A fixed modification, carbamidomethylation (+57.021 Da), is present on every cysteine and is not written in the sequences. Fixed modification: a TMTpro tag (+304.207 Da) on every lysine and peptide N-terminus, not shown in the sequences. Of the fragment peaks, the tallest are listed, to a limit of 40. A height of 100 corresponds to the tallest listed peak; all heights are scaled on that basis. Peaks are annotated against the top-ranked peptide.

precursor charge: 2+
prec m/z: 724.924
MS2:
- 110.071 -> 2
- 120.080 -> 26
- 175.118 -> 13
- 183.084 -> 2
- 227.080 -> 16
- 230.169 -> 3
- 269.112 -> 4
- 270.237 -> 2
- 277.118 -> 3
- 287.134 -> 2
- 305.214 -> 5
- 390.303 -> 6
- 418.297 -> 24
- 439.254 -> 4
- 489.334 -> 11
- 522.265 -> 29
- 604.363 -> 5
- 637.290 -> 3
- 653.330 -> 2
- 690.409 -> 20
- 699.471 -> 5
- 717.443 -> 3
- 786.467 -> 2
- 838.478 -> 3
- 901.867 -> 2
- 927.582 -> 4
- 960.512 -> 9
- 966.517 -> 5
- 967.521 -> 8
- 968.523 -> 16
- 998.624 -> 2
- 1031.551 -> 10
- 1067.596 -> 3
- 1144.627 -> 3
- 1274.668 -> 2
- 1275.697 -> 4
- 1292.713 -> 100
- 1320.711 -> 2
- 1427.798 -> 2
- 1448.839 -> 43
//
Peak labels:
175.118,y(1)
522.265,y(4)
637.290,y(5)
960.512,y(8)
1031.551,y(9)
418.297,b(1)
489.334,b(2)
699.471,b(4)
927.582,b(6)
998.624,b(7)
287.134,y(2)-NH3
390.303,a(1)
1448.839,parent
439.254,internal PILD
120.080,imm(F)
305.214,intact tag
Ranked matches:
#1 LAPILDAFER, 0.99
Calculated mass: 1447.8360 Da
Intensity explained: 48%
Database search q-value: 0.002
Observed mass: 1447.833 Da

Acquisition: Digest: trypsin. Measured on Orbitrap Exploris 480. These are deconvoluted peaks, so an ion of higher charge, the precursor included, can appear at its 1+ m/z.